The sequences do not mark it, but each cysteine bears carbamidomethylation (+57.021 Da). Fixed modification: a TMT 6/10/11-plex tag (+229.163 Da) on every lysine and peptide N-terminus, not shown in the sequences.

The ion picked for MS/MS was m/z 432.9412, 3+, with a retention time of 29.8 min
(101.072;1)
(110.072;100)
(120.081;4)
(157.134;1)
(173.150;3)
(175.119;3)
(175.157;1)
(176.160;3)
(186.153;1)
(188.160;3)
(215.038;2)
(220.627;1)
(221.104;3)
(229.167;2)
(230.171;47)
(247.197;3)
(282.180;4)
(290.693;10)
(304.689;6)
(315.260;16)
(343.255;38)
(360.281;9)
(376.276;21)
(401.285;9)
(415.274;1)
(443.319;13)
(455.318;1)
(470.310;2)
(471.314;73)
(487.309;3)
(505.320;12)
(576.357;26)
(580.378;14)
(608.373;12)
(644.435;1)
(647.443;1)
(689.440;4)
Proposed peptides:
* LQHLAEK (99%)
PTMs: only the fixed ones | Calculated monoisotopic mass: 1295.7967 Da | Mass error: +3.9 ppm | Protein's organism: Mus musculus | Neutral mass: 1295.802 Da
What each peak is:
(101.072;1) (immonium Q)
(110.072;100) (immonium H)
(120.081;4) (unknown)
(157.134;1) (unknown)
(173.150;3) (unknown)
(175.119;3) (unknown)
(175.157;1) (unknown)
(176.160;3) (unknown)
(186.153;1) (unknown)
(188.160;3) (unknown)
(215.038;2) (unknown)
(220.627;1) (unknown)
(221.104;3) (unknown)
(229.167;2) (unknown)
(230.171;47) (tag ion)
(247.197;3) (unknown)
(282.180;4) (unknown)
(290.693;10) (unknown)
(304.689;6) (b3^2)
(315.260;16) (a1)
(343.255;38) (b1)
(360.281;9) (unknown)
(376.276;21) (y1)
(401.285;9) (unknown)
(415.274;1) (unknown)
(443.319;13) (a2)
(455.318;1) (unknown)
(470.310;2) (unknown)
(471.314;73) (b2)
(487.309;3) (y2-H2O)
(505.320;12) (y2)
(576.357;26) (y3)
(580.378;14) (a3)
(608.373;12) (b3)
(644.435;1) (unknown)
(647.443;1) (unknown)
(689.440;4) (y4)

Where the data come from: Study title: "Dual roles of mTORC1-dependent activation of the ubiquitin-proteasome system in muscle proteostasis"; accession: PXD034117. The sample was obtained from Mus musculus. Recorded for this sample: material: skeletal muscle. The digesting enzyme was trypsin. Source instrument: Q Exactive HF.